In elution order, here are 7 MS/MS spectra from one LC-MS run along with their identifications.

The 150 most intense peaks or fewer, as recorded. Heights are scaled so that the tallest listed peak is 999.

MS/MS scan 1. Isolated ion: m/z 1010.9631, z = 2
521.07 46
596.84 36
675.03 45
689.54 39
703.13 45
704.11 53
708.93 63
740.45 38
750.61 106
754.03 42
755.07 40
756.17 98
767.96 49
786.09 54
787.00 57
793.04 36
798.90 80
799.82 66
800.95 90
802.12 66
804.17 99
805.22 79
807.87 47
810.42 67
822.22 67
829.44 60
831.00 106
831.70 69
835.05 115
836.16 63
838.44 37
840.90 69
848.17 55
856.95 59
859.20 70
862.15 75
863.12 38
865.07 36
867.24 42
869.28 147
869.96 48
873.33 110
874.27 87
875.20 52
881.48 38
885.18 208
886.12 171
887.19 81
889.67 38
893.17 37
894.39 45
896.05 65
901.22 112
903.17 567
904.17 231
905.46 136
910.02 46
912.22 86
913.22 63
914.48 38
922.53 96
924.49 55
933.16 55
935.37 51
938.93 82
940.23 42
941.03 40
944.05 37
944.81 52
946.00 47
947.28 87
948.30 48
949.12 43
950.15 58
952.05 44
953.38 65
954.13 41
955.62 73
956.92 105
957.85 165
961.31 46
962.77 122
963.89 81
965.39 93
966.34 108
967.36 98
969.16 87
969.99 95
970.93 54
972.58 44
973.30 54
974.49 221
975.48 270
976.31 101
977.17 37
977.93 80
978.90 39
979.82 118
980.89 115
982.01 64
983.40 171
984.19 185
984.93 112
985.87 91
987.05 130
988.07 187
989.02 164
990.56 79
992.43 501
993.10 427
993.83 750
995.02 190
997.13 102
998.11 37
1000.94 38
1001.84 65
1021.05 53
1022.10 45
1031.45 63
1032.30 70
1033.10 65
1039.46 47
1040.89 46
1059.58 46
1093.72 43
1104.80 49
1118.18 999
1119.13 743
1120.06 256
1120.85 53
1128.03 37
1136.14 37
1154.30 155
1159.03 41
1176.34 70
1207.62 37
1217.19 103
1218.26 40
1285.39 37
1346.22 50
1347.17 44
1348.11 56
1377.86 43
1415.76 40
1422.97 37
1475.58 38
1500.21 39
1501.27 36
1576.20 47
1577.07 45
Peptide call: TPVFTEEVPGENAEGEGMK (prob. 90%)
Precursor error: +1.0 ppm
Cleavages seen: 4 of 18
Precursor neutral mass: 2019.912 Da
Residues whose order the peaks leave open: T1-P2, V3-T5, P9-K19
Peak assignments: 1118.18: y11, 1119.13: y11 M+1, 903.17: b8 or y17-H2O++, 804.17: b7, 912.22: y17++, 1039.46: b10-H2O, 1475.58: y14

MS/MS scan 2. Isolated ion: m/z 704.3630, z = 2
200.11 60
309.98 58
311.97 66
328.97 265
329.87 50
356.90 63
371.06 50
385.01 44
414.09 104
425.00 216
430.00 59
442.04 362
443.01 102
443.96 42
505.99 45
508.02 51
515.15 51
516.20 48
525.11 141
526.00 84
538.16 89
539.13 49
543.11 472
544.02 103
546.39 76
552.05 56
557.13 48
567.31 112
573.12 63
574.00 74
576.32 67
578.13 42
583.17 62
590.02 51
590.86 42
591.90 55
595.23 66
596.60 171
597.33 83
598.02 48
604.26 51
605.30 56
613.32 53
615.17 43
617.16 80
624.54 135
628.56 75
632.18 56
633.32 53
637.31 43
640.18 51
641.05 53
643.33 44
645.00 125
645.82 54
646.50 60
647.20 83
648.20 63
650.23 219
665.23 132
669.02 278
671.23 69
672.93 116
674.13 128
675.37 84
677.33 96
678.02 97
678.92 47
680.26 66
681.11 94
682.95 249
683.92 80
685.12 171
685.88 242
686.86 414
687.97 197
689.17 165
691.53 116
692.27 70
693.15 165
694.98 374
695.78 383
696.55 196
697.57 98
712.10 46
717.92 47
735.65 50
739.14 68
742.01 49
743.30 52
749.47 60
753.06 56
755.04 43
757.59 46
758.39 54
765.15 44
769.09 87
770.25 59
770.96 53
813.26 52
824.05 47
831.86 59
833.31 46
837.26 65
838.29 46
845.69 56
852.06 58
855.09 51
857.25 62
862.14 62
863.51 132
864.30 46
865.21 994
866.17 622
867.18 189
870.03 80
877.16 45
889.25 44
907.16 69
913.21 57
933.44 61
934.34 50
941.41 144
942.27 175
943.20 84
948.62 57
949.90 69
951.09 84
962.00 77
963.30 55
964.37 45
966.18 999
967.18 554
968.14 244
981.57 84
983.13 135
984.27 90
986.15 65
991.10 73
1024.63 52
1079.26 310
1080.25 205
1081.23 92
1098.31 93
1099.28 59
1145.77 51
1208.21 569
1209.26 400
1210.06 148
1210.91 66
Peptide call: AQEITPVMLDYK (prob. 99%)
Precursor error: -0.1 ppm
Cleavages seen: 9 of 11
Precursor neutral mass: 1406.711 Da
Residues whose order the peaks leave open: A1-Q2, Y11-K12
Peak assignments: 966.18: y8, 865.21: y7, 866.17: y7 M+1, 1208.21: y10, 967.18: y8 M+1, 543.11: b5, 1209.26: y10 M+1, 694.98: parent-H2O++, 442.04: b4, 1079.26: y9, 669.02: y5, 328.97: b3, 425.00: y3 or b4-NH3, 525.11: b5-H2O, 983.13: b9, 414.09: a4, 544.02: b5 M+1, 443.01: b4 M+1, 1098.31: b10, 984.27: b9 M+1, 538.16: y4, 870.03: b8, 739.14: b7, 311.97: b3-NH3, 1099.28: b10 M+1, 309.98: y2, 640.18: b6, 515.15: a5

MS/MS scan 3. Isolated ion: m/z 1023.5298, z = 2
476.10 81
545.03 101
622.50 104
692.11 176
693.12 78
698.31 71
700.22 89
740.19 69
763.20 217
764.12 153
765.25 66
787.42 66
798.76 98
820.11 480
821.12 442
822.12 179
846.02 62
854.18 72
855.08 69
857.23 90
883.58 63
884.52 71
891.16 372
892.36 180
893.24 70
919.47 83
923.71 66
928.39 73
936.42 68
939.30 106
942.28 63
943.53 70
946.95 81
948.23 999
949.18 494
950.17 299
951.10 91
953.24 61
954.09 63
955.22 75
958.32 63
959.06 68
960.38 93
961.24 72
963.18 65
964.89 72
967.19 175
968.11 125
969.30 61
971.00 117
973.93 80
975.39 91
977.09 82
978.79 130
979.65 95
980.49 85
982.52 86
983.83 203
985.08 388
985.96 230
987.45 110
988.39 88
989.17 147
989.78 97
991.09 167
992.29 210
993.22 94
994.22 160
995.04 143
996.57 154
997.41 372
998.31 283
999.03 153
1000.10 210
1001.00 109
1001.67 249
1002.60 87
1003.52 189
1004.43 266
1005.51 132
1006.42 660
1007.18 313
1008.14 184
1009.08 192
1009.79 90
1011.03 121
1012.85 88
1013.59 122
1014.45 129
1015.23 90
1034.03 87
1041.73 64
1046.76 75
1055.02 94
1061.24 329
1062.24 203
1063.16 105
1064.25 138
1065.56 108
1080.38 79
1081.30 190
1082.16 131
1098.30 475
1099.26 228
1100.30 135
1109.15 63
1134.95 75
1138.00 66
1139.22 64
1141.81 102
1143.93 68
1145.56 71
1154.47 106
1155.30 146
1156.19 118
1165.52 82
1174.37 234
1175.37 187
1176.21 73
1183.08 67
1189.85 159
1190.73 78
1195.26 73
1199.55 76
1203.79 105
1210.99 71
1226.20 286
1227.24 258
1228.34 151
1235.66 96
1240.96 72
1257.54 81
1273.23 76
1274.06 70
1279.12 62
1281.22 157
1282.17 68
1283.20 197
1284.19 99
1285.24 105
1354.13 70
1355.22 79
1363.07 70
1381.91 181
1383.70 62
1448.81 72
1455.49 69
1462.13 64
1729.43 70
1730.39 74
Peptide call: NTIEDEAVILGAGAFEVAAR (prob. 90%)
Precursor error: +1.0 ppm
Cleavages seen: 9 of 19
Precursor neutral mass: 2045.045 Da
Residues whose order the peaks leave open: N1-V8, E16-V17, A18-R20
Peak assignments: 948.23: y10, 949.18: y10 M+1, 820.11: y8, 1098.30: b10, 985.08: b9, 891.16: y9, 1061.24: y11, 1226.20: b12, 1227.24: b12 M+1, 1174.37: y12, 985.96: b9 M+1, 1099.26: b10 M+1, 763.20: y7, 1062.24: y11 M+1, 1283.20: b13, 1081.30: b10-NH3, 1175.37: y12 M+1, 692.11: y6, 967.19: b9-H2O, 1155.30: b11, 1082.16: b10-NH3 M+1, 1014.45: parent-H2O++, 1156.19: b11 M+1, 545.03: y5, 1284.19: b13 M+1, 1080.38: b10-H2O, 693.12: y6 M+1, 1730.39: b17 M+1, 854.18: b8-H2O, 1729.43: b17, 1455.49: y15-H2O

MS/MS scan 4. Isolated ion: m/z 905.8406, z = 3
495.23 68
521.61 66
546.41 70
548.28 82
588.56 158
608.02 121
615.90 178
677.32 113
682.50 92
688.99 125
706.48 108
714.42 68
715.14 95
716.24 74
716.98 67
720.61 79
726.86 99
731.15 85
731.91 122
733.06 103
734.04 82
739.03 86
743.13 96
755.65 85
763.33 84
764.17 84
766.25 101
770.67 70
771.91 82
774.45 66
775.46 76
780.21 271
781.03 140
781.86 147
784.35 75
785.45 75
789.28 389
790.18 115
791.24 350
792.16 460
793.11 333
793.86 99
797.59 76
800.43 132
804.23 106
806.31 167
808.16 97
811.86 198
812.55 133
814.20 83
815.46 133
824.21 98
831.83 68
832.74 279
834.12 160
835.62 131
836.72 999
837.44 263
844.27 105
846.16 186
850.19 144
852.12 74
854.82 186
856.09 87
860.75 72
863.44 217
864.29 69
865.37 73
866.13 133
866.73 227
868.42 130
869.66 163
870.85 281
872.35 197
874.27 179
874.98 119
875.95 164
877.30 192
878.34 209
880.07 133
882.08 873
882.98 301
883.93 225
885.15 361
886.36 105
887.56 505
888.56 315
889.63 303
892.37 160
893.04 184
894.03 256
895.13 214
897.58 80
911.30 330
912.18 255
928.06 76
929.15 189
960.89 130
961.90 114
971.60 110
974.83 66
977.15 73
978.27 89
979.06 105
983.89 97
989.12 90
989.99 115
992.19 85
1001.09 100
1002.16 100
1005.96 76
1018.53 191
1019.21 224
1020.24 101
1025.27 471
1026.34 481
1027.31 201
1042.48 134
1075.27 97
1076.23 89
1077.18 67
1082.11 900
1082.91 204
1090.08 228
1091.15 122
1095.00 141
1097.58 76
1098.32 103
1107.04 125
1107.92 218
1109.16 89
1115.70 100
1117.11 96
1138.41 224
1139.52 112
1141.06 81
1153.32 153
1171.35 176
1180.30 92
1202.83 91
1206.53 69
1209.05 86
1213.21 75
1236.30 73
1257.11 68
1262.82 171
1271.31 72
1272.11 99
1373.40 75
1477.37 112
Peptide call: ALFEIDQDKVFGLTINPVVLQSIR (prob. 90%)
Precursor error: -0.3 ppm
Cleavages seen: 8 of 23
Precursor neutral mass: 2714.500 Da
Residues whose order the peaks leave open: A1-G12, P17-V18, V19-Q21, S22-I23
Peak assignments: 789.28: b14++, 911.30: y8, 846.16: b15++, 1171.35: b21++, 1001.09: b18++, 682.50: b12++, 739.03: b13++, 797.59: y7-NH3, 1271.31: b23++

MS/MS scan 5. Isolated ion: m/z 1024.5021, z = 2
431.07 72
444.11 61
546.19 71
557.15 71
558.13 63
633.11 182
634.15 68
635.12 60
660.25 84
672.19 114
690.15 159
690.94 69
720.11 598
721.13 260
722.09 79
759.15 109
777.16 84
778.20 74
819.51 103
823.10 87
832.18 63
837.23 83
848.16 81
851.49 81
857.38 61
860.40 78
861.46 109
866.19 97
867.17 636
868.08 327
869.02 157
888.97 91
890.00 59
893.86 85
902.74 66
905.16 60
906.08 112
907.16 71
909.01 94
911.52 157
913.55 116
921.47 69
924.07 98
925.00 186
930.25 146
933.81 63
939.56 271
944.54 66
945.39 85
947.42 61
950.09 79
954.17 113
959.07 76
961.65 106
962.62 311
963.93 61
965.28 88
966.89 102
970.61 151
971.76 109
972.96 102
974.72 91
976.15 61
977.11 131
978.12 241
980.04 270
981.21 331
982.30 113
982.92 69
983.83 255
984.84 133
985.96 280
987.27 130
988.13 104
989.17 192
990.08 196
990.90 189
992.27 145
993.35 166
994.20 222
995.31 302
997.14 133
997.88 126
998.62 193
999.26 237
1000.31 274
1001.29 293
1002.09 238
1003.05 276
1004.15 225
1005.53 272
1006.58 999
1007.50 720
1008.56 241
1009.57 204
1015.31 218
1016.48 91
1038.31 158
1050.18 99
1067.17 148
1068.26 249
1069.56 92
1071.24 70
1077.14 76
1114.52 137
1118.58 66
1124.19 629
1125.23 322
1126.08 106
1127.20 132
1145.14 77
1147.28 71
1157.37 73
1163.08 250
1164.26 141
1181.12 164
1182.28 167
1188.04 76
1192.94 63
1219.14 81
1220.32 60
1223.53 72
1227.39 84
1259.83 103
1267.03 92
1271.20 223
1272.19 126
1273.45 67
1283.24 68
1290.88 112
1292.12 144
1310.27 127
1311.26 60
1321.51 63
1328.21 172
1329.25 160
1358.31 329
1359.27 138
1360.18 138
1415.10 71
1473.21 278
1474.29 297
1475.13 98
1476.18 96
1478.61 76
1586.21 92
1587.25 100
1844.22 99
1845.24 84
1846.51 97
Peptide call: GIGSFLDSFGSLFSSDNIGK (prob. 99%)
Precursor error: -0.1 ppm
Cleavages seen: 10 of 19
Precursor neutral mass: 2046.990 Da
Residues whose order the peaks leave open: G1-D7, N17-K20
Peak assignments: 867.17: y8, 1124.19: y11, 720.11: y7, 981.21: b10, 1358.31: y13, 868.08: y8 M+1, 1125.23: y11 M+1, 980.04: y9, 721.13: y7 M+1, 1068.26: b11, 1271.20: y12, 1015.31: parent-H2O++, 633.11: y6, 1328.21: b13, 1181.12: b12, 1329.25: b13 M+1, 690.15: b7, 1067.17: y10, 1359.27: y13 M+1, 1272.19: y12 M+1, 672.19: b7-H2O, 982.30: b10 M+1, 906.08: b9-H2O, 759.15: b8-H2O, 1050.18: b11-H2O or y10-NH3, 924.07: b9, 777.16: b8, 431.07: y4, 546.19: y5, 907.16: b9-H2O M+1, 557.15: b6-H2O, 634.15: y6 M+1, 444.11: b5-H2O

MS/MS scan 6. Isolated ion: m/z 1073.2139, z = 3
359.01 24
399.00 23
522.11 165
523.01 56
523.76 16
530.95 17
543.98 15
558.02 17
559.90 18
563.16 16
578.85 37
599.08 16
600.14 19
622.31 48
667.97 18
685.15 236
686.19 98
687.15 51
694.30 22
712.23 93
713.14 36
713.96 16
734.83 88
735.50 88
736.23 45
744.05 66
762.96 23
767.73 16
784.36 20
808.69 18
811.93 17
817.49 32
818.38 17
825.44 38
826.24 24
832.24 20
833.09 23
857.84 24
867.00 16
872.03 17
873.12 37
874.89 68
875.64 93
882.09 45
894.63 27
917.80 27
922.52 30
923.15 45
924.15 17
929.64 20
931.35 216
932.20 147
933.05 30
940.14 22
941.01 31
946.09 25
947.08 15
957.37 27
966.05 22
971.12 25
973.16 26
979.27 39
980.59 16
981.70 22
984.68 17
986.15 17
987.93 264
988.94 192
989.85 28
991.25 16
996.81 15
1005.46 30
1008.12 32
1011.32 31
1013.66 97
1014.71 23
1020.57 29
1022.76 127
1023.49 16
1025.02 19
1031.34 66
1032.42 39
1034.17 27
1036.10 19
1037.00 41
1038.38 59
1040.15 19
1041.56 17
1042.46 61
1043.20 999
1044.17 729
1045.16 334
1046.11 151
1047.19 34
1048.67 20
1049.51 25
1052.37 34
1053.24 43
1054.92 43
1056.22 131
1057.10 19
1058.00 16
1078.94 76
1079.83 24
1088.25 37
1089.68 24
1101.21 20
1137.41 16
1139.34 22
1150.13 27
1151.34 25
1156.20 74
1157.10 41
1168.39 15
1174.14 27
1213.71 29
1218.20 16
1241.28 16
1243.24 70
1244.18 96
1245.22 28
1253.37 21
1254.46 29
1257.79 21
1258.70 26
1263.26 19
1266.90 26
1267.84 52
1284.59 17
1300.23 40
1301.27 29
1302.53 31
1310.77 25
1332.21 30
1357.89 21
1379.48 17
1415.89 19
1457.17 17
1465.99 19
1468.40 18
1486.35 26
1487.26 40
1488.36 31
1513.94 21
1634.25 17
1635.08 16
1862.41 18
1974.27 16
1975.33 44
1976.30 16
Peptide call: LVADSLINDC(cam)AQSVFDLISLPGGM(ox)PGAATLR (prob. 90%)
Precursor error: +1.2 ppm
Cleavages seen: 12 of 30
Precursor neutral mass: 3216.620 Da
Residues whose order the peaks leave open: L1-D4, S5-I7, N8-C10, A11-Q12, S13-V14, F15-D16, G22-M24, P25-R31
Peak assignments: 1043.20: y11, 1044.17: y11 M+1, 987.93: b18++, 685.15: y7, 931.35: b17++, 522.11: y11++, 686.19: y7 M+1, 712.23: b7, 735.50: y15++, 1243.24: y13, 1031.34: b19++, 1300.23: b12, 713.14: b7 M+1, 1301.27: b12 M+1, 1486.35: b14, 1266.90: b24++, 946.09: y10, 399.00: b4, 1253.37: y24++, 1101.21: b10, 947.08: y10 M+1

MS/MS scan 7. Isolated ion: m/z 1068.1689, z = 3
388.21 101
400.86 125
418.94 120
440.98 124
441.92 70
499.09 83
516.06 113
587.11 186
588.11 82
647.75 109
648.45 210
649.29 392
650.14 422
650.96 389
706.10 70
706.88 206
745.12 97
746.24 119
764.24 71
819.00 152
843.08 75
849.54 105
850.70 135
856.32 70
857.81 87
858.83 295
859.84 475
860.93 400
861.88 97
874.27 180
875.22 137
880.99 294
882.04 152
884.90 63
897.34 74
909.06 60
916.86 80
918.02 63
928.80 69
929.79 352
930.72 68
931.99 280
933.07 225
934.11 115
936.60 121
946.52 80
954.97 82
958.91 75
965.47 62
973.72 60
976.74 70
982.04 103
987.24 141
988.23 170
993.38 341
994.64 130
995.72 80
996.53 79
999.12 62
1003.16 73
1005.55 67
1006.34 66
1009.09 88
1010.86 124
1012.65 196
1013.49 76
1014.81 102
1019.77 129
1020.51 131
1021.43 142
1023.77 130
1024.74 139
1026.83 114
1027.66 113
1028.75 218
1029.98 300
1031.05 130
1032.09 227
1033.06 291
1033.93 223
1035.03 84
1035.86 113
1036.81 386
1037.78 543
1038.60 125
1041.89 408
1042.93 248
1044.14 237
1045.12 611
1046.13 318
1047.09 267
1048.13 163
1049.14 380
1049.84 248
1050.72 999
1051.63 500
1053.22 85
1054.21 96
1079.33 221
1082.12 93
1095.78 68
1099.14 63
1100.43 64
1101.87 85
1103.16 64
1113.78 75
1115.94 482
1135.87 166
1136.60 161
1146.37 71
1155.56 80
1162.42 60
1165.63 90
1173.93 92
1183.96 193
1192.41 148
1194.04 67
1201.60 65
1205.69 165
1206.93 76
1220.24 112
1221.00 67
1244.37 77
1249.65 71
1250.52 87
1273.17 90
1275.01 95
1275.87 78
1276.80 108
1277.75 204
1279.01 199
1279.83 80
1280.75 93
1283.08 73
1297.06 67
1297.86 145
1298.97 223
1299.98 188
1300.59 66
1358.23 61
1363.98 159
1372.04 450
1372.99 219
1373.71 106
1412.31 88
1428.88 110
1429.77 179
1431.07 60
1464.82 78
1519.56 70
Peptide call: (ac)-ATMNPFDLLGDNDNDDPSQLIESAAQLQK (prob. 99%)
Precursor error: +2.4 ppm
Cleavages seen: 9 of 28
Precursor neutral mass: 3201.485 Da
Residues whose order the peaks leave open: A1-N4, P5-G10, D13-S18, Q19-I21, E22-S23, A24-Q26, Q28-K29
Peak assignments: 1050.72: y19++, 1372.04: y25++, 993.38: y18++, 874.27: y8, 988.23: b18++, 936.60: y17++, 388.21: y3, 1273.17: b23++, 1464.82: b27++

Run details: Peptides were generated by digestion with trypsin. Ions fragmented via CID. MS2 resolution: low (0.5 m/z tolerance).